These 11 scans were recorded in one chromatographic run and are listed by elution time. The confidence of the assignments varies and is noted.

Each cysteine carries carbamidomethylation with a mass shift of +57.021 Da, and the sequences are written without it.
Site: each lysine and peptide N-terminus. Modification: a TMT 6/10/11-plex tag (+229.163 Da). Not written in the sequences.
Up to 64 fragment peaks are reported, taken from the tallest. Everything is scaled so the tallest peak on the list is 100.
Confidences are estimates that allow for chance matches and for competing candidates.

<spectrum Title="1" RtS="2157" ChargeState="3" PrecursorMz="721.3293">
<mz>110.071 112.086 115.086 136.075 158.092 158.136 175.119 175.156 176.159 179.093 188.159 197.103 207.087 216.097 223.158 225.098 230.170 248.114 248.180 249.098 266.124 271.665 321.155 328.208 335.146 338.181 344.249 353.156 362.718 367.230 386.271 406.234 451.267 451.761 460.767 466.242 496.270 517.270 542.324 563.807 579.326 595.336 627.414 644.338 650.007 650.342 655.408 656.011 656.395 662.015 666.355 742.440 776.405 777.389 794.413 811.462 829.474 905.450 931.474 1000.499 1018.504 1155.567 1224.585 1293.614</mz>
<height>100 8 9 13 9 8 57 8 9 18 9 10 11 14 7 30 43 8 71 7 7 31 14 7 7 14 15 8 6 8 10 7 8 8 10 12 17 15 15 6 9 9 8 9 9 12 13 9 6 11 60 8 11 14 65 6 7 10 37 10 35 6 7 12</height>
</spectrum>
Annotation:
mz,ion
175.12,y(1)
338.18,y(2)
451.27,y(3)
579.33,y(4)
666.36,y(5)
794.41,y(6)
931.47,y(7)
466.24,y(7)^2
1018.50,y(8)
1155.57,y(9)
386.27,b(1)
158.09,y(1)-NH3
321.16,y(2)-NH3
776.41,y(6)-H2O
777.39,y(6)-NH3
1000.50,y(8)-H2O
1224.59,y(10)-H3PO4
542.32,b(3)-H3PO4
271.67,b(3)-H3PO4^2
655.41,b(4)-H3PO4
328.21,b(4)-H3PO4^2
742.44,b(5)-H3PO4
197.10,internal HS-CO
207.09,internal HS-H2O
216.10,internal QS
225.10,internal HS
266.12,internal HQ
335.15,internal SHQ-H2O
353.16,internal SHQ
110.07,immonium H
112.09,immonium R-NH3
136.08,immonium Y
230.17,cleaved tag
Putative peptide: RSS[+79.9663]LSS[+79.9663]HSHQSQIYR (0.50) / RS[+79.9663]SLSS[+79.9663]HSHQSQIYR (0.40)
From protein: Protein transport protein Sec16A (SEC16A, O15027)
Protein's organism: Homo sapiens

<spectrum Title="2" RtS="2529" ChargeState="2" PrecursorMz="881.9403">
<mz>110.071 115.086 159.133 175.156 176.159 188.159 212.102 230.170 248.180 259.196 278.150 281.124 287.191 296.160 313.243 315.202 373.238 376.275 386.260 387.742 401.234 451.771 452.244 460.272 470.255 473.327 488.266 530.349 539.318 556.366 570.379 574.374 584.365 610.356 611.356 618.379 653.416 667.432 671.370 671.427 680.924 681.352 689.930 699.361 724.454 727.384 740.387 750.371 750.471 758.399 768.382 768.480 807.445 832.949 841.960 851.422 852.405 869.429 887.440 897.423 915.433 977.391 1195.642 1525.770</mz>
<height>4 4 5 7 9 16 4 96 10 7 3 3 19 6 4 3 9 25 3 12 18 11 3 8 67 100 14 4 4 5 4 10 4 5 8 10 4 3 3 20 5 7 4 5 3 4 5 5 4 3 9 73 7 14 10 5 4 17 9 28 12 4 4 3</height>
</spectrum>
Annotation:
mz,ion
376.28,y(1)
473.33,y(2)
574.37,y(3)
671.43,y(4)
768.48,y(5)
1195.64,y(9)
287.19,b(1)
401.23,b(2)
556.37,y(3)-H2O
653.42,y(4)-H2O
750.47,y(5)-H2O
470.26,b(3)-H3PO4
681.35,b(5)-H3PO4
768.38,b(6)-H3PO4
897.42,b(7)-H3PO4
977.39,b(7)-H2O
259.20,a(1)
373.24,a(2)
832.95,prec-H3PO4^2
212.10,internal PN
278.15,internal PPT-H2O
296.16,internal PPT
230.17,cleaved tag
Putative peptide: GNS[+79.9663]PNSEPPTPK (0.60) / GNSPNS[+79.9663]EPPTPK (0.35)
From protein: Protein PRRC2A (PRRC2A, P48634)
Protein's organism: Homo sapiens

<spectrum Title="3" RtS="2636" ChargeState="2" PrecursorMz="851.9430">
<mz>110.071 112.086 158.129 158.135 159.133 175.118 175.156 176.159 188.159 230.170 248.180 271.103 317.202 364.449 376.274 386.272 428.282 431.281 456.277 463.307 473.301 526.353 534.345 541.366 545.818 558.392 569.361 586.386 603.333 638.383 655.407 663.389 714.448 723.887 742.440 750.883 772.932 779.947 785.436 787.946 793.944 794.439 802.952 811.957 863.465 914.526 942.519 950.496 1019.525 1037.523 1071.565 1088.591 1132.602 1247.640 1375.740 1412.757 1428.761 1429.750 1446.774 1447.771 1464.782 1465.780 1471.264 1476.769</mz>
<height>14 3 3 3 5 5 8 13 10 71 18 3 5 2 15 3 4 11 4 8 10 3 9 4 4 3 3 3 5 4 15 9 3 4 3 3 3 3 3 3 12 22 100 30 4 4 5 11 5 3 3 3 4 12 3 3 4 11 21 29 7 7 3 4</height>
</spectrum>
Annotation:
mz,ion
376.27,y(1)
463.31,y(2)
534.35,y(3)
663.39,y(4)
863.47,y(6)
950.50,y(7)
317.20,b(1)
473.30,b(2)
586.39,b(3)
1019.53,y(8)-H3PO4
1132.60,y(9)-H3PO4
456.28,b(2)-NH3
569.36,b(3)-NH3
655.41,b(4)-H3PO4
742.44,b(5)-H3PO4
942.52,b(7)-H3PO4
1071.57,b(8)-H3PO4
558.39,a(3)
802.95,prec-H3PO4^2
112.09,immonium R-NH3
230.17,cleaved tag
Putative peptide: SRLS[+79.9663]SAEEASK (0.95)
Modified residues: phosphorylation on S4
Mass error: +0.6 ppm
Matched intensity: 48%
From protein: Protein FRA10AC1 (FRA10AC1, Q70Z53)
Protein's organism: Homo sapiens
Order not shown by the fragments: A6-E7

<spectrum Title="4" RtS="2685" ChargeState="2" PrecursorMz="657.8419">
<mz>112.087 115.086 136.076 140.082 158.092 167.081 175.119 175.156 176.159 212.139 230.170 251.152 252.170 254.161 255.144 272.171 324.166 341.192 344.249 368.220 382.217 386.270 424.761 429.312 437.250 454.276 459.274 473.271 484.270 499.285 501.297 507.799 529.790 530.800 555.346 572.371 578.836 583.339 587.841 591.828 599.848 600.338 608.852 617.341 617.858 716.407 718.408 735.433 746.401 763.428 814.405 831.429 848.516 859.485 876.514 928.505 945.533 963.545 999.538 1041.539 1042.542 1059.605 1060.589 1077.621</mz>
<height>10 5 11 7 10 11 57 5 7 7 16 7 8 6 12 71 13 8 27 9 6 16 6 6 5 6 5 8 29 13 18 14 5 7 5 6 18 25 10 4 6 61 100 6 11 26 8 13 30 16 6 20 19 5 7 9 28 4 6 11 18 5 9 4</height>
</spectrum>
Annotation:
mz,ion
175.12,y(1)
272.17,y(2)
386.27,b(1)
501.30,b(2)
763.43,b(4)
382.22,b(4)^2
876.51,b(5)
158.09,y(1)-NH3
254.16,y(2)-H2O
255.14,y(2)-NH3
341.19,y(3)-H3PO4
454.28,y(4)-H3PO4
617.34,y(5)-H3PO4
716.41,y(6)-H3PO4
831.43,y(7)-H3PO4
484.27,b(2)-NH3
583.34,b(3)-NH3
746.40,b(4)-NH3
859.49,b(5)-NH3
945.53,b(6)-H3PO4
473.27,b(6)-H3PO4^2
572.37,a(3)
735.43,a(4)
848.52,a(5)
608.85,prec-H3PO4^2
112.09,immonium R-NH3
136.08,immonium Y
230.17,cleaved tag
Putative peptide: RDVYLS[+79.9663]PR (0.99)
Modified residues: phosphorylation on S6
Mass error: -0.3 ppm
Matched intensity: 62%
Order not shown by the fragments: V3-Y4

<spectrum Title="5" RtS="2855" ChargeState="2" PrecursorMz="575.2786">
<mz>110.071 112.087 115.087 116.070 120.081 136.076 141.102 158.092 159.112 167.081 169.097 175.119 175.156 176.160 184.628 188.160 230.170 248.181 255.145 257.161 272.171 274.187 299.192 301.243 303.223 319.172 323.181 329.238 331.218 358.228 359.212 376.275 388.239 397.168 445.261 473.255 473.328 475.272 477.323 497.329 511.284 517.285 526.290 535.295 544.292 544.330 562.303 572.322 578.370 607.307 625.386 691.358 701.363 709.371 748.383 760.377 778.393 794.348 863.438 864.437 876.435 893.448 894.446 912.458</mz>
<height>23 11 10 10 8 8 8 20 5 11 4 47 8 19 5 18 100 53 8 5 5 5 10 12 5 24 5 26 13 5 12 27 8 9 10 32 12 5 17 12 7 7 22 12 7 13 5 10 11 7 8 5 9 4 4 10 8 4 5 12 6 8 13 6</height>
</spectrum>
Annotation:
mz,ion
175.12,y(1)
274.19,y(2)
331.22,b(1)
388.24,b(2)
475.27,b(3)
562.30,b(4)
709.37,b(5)
158.09,y(1)-NH3
257.16,y(2)-NH3
544.29,b(4)-H2O
691.36,b(5)-H2O
778.39,b(6)-H3PO4
303.22,a(1)
526.29,prec-H3PO4^2
112.09,immonium R-NH3
120.08,immonium F
230.17,cleaved tag
Putative peptide: TGSSFS[+79.9663]VR (0.90) / TGSS[+79.9663]FSVR (0.10)
Modified residues: phosphorylation on S6
Mass error: -0.3 ppm
Matched intensity: 33%
From protein: Acyl-coenzyme A thioesterase 8 (ACOT8, O14734)
Protein's organism: Homo sapiens
Order not shown by the fragments: none

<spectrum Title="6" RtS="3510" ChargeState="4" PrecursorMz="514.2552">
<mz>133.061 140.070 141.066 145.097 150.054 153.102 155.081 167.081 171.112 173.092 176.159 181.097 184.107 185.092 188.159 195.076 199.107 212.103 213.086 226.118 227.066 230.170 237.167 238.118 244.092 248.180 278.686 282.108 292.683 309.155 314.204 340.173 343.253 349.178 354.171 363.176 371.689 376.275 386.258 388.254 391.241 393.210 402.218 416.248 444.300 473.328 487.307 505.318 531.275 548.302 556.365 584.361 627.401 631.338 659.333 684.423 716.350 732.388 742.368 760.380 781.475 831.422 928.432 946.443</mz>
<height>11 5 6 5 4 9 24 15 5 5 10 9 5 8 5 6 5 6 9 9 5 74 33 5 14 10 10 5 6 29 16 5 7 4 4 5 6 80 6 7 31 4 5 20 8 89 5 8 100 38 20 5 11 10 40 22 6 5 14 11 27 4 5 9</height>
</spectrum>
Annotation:
mz,ion
376.28,y(1)
473.33,y(2)
237.17,y(2)^2
416.25,b(1)
531.28,b(2)
659.33,b(3)
760.38,b(4)
831.42,b(5)
946.44,b(6)
556.37,y(3)-H3PO4
278.69,y(3)-H3PO4^2
627.40,y(4)-H3PO4
314.20,y(4)-H3PO4^2
684.42,y(5)-H3PO4
781.48,y(6)-H3PO4
391.24,y(6)-H3PO4^2
742.37,b(4)-H2O
928.43,b(6)-H2O
388.25,a(1)
631.34,a(3)
732.39,a(4)
145.10,internal TA-CO
155.08,internal PG
171.11,internal TP-CO
173.09,internal TA
181.10,internal TP-H2O
199.11,internal TP
226.12,internal PGA
244.09,internal DQ
230.17,cleaved tag
Putative peptide: WDQTADQTPGAT[+79.9663]PK (0.99)
Modified residues: phosphorylation on T12
Mass error: -0.3 ppm
Matched intensity: 72%
From protein: Splicing factor 3B subunit 1 (SF3B1, O75533)
Protein's organism: Homo sapiens
Order not shown by the fragments: Q7-T12

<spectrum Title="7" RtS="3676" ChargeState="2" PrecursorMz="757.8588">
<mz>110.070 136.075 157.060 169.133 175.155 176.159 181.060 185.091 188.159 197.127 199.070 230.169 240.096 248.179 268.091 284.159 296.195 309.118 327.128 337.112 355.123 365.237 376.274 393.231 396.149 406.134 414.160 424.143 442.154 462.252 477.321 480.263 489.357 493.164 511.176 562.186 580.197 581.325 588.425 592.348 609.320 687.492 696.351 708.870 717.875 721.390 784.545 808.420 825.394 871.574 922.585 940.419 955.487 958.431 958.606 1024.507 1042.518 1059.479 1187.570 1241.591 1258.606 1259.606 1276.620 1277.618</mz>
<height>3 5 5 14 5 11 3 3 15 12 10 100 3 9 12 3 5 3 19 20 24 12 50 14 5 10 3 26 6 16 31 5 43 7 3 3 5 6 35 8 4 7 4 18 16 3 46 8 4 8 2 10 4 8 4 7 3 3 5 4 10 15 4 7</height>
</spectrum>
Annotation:
mz,ion
376.27,y(1)
477.32,y(2)
592.35,y(3)
721.39,y(4)
808.42,y(5)
955.49,y(6)
393.23,b(1)
1024.51,y(7)-H3PO4
462.25,b(2)-H3PO4
609.32,b(3)-H3PO4
696.35,b(4)-H3PO4
825.39,b(5)-H3PO4
940.42,b(6)-H3PO4
365.24,a(1)
708.87,prec-H3PO4^2
136.08,immonium Y
230.17,cleaved tag
Putative peptide: YS[+79.9663]FSEDTK (0.90)
Modified residues: phosphorylation on S2
Mass error: -5.1 ppm
Matched intensity: 39%
From protein: Sorbin and SH3 domain-containing protein 1 (SORBS1, Q9BX66)
Protein's organism: Homo sapiens
Order not shown by the fragments: none

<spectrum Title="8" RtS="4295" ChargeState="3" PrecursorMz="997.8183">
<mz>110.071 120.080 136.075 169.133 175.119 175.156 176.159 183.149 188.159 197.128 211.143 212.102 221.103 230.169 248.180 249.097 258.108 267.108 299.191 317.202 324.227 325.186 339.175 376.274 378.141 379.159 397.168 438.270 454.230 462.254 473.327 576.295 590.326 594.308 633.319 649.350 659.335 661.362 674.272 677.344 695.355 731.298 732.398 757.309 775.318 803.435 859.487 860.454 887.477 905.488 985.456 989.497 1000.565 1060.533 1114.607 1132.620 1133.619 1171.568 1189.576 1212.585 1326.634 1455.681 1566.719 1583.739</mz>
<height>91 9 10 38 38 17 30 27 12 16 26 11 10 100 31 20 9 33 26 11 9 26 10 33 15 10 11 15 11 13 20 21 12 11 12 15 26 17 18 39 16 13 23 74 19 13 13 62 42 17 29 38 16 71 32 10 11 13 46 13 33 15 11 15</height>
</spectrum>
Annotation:
mz,ion
175.12,y(1)
590.33,y(6)
661.36,y(7)
732.40,y(8)
803.44,y(9)
860.45,y(10)
989.50,y(11)
1060.53,y(12)
1189.58,y(13)
1326.63,y(14)
1455.68,y(15)
1583.74,y(16)
397.17,b(1)
674.27,b(3)
775.32,b(4)
985.46,b(6)
1212.59,b(8)
1171.57,y(13)-H2O
1566.72,y(16)-NH3
462.25,b(2)-H3PO4
576.30,b(3)-H3PO4
677.34,b(4)-H3PO4
757.31,b(4)-H2O
887.48,b(6)-H3PO4
1000.57,b(7)-H3PO4
1114.61,b(8)-H3PO4
169.13,internal PV-CO
183.15,internal PL-CO
197.13,internal PV
211.14,internal PL
212.10,internal NP
249.10,internal EH-H2O
258.11,internal QE
267.11,internal EH
324.23,internal PLL
325.19,internal LNP
379.16,internal YNT
438.27,internal PLLN
454.23,internal PVQE
110.07,immonium H
136.08,immonium Y
230.17,cleaved tag
Putative peptide: S[+79.9663]YNTPLLNPVQEHEAEGAAAGGTSIR (0.99)
Modified residues: phosphorylation on S1
Mass error: -0.2 ppm
Matched intensity: 76%
From protein: Proline-rich protein 5 (PRR5, P85299)
Protein's organism: Homo sapiens
Order not shown by the fragments: Y2-N3, P5-L6, L7-N8, P9-V10, G21-I25

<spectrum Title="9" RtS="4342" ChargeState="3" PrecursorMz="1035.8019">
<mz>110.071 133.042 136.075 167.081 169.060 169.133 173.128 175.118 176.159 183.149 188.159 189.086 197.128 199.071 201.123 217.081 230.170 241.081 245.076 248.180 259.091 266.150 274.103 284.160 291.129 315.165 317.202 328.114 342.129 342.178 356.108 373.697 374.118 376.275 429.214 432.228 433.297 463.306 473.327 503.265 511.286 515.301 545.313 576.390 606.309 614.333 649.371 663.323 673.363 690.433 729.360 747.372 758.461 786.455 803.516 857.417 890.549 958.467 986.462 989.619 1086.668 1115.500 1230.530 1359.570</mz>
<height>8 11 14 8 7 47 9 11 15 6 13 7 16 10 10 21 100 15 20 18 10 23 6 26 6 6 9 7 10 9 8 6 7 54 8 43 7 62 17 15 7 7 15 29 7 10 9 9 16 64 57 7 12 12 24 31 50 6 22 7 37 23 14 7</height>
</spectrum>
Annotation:
mz,ion
376.28,y(1)
463.31,y(2)
576.39,y(3)
690.43,y(4)
803.52,y(5)
890.55,y(6)
989.62,y(7)
1086.67,y(8)
317.20,b(1)
432.23,b(2)
545.31,b(3)
614.33,b(4)-H3PO4
729.36,b(5)-H3PO4
857.42,b(6)-H3PO4
986.46,b(7)-H3PO4
1115.50,b(8)-H3PO4
1230.53,b(9)-H3PO4
1359.57,b(10)-H3PO4
169.13,internal PV-CO
173.13,internal SI-CO
189.09,internal ES-CO
197.13,internal PV
199.07,internal ES-H2O
201.12,internal SI
217.08,internal ES
241.08,internal EE-H2O
245.08,internal ED
259.09,internal EE
266.15,internal PVS-H2O
274.10,internal SEG
284.16,internal PVS
315.17,internal SIN
356.11,internal EED-H2O
374.12,internal EED
511.29,internal PVSIN
133.04,immonium C(cam)
230.17,cleaved tag
Putative peptide: SDIS[+79.9663]DQEEDEESEGCPVSINLSK (0.99)
Modified residues: phosphorylation on S4
Mass error: +1.7 ppm
Matched intensity: 77%
From protein: Pericentriolar material 1 protein (PCM1, Q15154)
Protein's organism: Homo sapiens
Order not shown by the fragments: S4-C15

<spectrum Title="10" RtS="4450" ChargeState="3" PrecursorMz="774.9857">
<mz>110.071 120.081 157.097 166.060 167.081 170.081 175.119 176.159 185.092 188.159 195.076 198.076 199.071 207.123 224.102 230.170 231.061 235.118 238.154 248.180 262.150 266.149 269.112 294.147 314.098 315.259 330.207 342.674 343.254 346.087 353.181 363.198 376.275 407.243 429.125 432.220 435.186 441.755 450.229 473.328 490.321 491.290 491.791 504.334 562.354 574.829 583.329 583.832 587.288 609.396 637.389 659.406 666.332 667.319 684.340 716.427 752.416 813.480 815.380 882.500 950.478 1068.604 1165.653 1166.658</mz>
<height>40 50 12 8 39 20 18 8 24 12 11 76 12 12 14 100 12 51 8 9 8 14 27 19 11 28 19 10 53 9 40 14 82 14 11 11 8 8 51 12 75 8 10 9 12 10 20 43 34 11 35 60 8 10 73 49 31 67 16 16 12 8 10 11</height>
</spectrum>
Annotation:
mz,ion
175.12,y(1)
262.15,y(2)
363.20,y(3)
450.23,y(4)
587.29,y(5)
294.15,y(5)^2
684.34,y(6)
342.67,y(6)^2
815.38,y(7)
343.25,b(1)
490.32,b(2)
637.39,b(3)
752.42,b(4)
432.22,y(4)-H2O
666.33,y(6)-H2O
667.32,y(6)-NH3
950.48,b(6)-H3PO4
315.26,a(1)
609.40,a(3)
346.09,internal DDD
110.07,immonium H
120.08,immonium F
230.17,cleaved tag
Putative peptide: IFFDT[+79.9663]DDDDDMPHSTSR (0.99)
Modified residues: phosphorylation on T5
Mass error: +0.1 ppm
Matched intensity: 44%
From protein: E3 ubiquitin-protein ligase Praja-1 (PJA1, Q8NG27)
Protein's organism: Homo sapiens
Order not shown by the fragments: T5-D10

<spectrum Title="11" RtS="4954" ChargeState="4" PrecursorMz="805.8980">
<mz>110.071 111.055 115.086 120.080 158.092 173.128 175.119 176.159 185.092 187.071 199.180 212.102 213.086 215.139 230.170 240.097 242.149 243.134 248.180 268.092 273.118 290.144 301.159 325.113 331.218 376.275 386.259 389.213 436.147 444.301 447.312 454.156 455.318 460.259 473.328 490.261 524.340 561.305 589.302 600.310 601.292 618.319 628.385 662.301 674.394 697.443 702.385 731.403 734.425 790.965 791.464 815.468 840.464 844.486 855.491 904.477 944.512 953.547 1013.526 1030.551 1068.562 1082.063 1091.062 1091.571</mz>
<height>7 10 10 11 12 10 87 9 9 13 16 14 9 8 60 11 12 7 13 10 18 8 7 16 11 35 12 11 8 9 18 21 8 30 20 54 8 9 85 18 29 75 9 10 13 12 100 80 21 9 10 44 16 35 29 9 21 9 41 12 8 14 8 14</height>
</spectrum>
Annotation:
mz,ion
175.12,y(1)
290.14,y(2)
389.21,y(3)
490.26,y(4)
618.32,y(5)
731.40,y(6)
844.49,y(7)
1030.55,y(9)
331.22,b(1)
460.26,b(2)
589.30,b(3)
702.39,b(4)
815.47,b(5)
944.51,b(6)
904.48,b(11)^2
158.09,y(1)-NH3
273.12,y(2)-NH3
600.31,y(5)-H2O
601.29,y(5)-NH3
1013.53,b(7)-H3PO4
734.43,b(9)-H3PO4^2
790.97,b(10)-H3PO4^2
855.49,b(11)-H3PO4^2
561.31,a(3)
674.39,a(4)
187.07,internal EG
215.14,internal EL-CO
242.15,internal IQ
243.13,internal EL
455.32,internal PK
697.44,internal PKLE
230.17,cleaved tag
791.46,b(10)-H3PO4^2 iso1
Putative peptide: TEELIES[+79.9663]PKLES[+79.9663]SEGEIIQTVDR (0.50) / TEELIES[+79.9663]PKLESS[+79.9663]EGEIIQTVDR (0.45)
From protein: Protein SCAF11 (SCAF11, Q99590)
Protein's organism: Homo sapiens

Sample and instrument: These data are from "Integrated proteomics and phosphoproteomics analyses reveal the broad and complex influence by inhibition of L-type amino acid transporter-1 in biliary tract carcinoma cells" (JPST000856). Taxon: Homo sapiens. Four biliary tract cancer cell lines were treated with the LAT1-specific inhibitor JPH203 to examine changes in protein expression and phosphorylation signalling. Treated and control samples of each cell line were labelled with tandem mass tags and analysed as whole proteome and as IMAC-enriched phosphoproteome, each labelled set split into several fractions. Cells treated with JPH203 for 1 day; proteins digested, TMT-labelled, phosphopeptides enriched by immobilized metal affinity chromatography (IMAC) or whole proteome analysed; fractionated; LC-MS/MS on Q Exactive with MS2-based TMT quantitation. Recorded for this sample: strain: KKU-213; material: biliary tract cancer cells; extract: IMAC phosphopeptide enrichment. The enzyme used for digestion was trypsin. Data acquired on Q Exactive.